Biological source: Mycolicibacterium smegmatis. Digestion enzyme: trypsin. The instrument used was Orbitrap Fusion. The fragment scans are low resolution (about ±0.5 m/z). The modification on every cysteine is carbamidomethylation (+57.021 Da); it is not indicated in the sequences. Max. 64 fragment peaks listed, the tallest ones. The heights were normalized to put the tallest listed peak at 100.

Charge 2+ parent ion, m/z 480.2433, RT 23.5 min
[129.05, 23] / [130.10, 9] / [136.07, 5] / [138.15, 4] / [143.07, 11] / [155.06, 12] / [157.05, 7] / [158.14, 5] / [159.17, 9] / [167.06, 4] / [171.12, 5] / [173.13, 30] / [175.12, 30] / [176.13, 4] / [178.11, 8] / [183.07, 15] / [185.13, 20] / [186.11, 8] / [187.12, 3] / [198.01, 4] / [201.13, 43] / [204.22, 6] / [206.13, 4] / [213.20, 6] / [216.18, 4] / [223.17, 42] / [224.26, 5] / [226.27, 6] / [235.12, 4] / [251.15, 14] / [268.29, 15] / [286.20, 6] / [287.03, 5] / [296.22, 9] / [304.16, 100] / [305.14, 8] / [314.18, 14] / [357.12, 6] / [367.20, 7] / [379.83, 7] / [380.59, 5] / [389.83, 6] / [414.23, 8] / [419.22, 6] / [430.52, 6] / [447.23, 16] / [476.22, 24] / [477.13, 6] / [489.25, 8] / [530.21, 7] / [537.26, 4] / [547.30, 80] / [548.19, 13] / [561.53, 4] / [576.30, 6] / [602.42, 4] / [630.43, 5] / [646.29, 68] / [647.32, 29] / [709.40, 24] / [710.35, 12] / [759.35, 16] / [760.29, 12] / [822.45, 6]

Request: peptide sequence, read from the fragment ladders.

A precursor at m/z 480.2433 with charge 2+ means a neutral mass of 958.472 Da.

y-ion ladder, read starting at the C-terminus, from H2O plus a proton (19.018):
y1 175.12: +156.10 = R
y2 304.16: +129.04 = E
y3 419.22: +115.06 = D
y4 476.22: +57.00 = G
y5 547.30: +71.08 = A
y6 646.29: +98.99 = V
y7 759.35: +113.06 = L/I
Mass difference, last y ion to MH+: 200.13 = a gap that could be A + E, or L/I + S, or T + V

b-ion ladder, read starting at the N-terminus, from a single proton (1.007):
b2 201.13: +200.12 = a gap that could be A + E, or L/I + S, or T + V
b3 314.18: +113.05 = L/I

Reading, N- to C-terminus: [200.12 Da]LVAGDER (unresolved stretches are given as masses). Leu and Ile weigh the same, so both are written L.

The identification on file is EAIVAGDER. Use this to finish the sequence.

The gap of 200.12 is EA, calculated 200.080.
Whole peptide: calculated 958.472 Da, measured 958.472.

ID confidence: 99%
Fragment annotation: 157.05 is y1-H2O | 173.13 is a2 | 175.12 is y1 | 183.07 is b2-H2O | 201.13 is b2 | 296.22 is b3-H2O | 304.16 is y2 | 314.18 is b3 | 419.22 is y3 | 476.22 is y4 | 477.13 is y4 iso1 | 530.21 is y5-NH3 | 547.30 is y5 | 548.19 is y5 iso1 | 646.29 is y6 | 647.32 is y6 iso1 | 759.35 is y7